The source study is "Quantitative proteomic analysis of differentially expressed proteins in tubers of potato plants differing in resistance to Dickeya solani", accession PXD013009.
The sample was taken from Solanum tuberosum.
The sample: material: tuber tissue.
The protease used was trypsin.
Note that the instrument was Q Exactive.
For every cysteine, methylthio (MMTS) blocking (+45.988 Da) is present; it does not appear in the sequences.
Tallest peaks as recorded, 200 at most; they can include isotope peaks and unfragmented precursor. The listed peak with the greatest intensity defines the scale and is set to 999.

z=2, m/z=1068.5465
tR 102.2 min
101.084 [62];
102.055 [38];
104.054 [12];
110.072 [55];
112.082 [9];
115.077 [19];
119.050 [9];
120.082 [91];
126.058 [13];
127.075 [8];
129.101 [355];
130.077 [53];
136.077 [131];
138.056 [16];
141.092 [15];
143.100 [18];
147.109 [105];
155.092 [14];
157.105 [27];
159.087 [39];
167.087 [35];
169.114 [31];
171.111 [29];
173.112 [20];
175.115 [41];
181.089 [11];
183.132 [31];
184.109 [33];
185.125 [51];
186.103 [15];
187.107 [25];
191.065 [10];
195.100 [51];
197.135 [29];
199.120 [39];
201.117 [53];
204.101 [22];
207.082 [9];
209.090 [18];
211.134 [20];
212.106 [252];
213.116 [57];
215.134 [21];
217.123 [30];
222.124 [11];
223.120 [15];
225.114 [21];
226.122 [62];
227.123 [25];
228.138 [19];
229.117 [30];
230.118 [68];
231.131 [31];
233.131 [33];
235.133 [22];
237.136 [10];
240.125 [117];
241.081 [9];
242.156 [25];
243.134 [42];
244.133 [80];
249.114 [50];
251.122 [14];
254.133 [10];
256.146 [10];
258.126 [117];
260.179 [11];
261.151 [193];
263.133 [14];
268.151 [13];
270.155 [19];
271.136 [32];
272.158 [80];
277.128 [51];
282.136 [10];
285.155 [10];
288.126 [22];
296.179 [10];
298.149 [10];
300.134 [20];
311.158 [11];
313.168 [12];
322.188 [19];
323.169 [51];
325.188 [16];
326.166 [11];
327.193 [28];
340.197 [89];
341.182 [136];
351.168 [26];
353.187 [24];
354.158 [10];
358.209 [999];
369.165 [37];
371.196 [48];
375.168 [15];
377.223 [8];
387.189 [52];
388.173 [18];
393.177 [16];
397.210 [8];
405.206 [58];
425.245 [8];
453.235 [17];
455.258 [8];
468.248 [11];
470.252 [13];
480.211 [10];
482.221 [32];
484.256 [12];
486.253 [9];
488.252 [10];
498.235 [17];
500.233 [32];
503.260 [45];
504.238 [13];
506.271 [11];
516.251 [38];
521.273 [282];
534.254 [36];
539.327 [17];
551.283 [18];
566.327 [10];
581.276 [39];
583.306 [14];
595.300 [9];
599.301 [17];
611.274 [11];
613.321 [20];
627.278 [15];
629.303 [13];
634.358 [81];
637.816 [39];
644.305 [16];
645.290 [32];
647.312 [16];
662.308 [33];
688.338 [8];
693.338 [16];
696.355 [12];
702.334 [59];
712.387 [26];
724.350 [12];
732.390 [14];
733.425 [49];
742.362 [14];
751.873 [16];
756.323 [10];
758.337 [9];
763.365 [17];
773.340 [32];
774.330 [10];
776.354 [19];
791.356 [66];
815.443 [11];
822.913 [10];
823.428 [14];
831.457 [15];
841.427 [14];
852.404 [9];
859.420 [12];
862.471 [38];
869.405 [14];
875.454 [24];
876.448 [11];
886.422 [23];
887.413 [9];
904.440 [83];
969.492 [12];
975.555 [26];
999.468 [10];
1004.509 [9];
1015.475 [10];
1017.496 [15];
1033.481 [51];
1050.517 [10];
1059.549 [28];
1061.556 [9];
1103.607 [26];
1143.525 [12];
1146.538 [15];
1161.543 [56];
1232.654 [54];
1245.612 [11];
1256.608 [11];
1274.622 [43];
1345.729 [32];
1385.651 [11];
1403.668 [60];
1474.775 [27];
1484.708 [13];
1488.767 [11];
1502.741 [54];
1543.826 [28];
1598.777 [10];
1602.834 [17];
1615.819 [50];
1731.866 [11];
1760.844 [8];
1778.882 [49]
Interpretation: KEFEQEIEQLEVLYPNK
Certainty: very strong, 99%
Next best: none
Modified residues: none; Elemental formula: C97H150N22O32; Share of listed intensity explained: 54%; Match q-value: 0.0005
Assignments:
immonium E	102.055
immonium F	120.082
y1-18	129.101
immonium Y	136.077
EV internal	229.117
EI internal	243.134
y2-17	244.133
y2	261.151
y3-18	340.197
y3-17	341.182
y3	358.209
YPN internal	375.168
a3	377.223
b3	405.206
LYPN internal	488.252
EQEI internal	500.233
y4-18	503.260
y4-17	504.238
b4-18	516.251
y4	521.273
b4	534.254
b9^2	581.276
b10-17^2	629.303
y5	634.358
b10^2	637.816
b5-18	644.305
b5-17	645.290
b5	662.308
b11-18^2	693.338
b11^2	702.334
y6	733.425
b12^2	751.873
a6	763.365
b6-18	773.340
b6-17	774.330
b6	791.356
y7	862.471
a7	876.448
b7-18	886.422
b7-17	887.413
b7	904.440
y8	975.555
y16^2	1004.509
b8-18	1015.475
b8	1033.481
prec-18^2	1059.549
y9	1103.607
b9-18	1143.525
b9	1161.543
y10	1232.654
b10-18	1256.608
b10	1274.622
y11	1345.729
b11-18	1385.651
b11	1403.668
y12	1474.775
b12-18	1484.708
b12	1502.741
b13-17	1598.777
y13	1602.834
b13	1615.819
y14	1731.866
b14-18	1760.844
b14	1778.882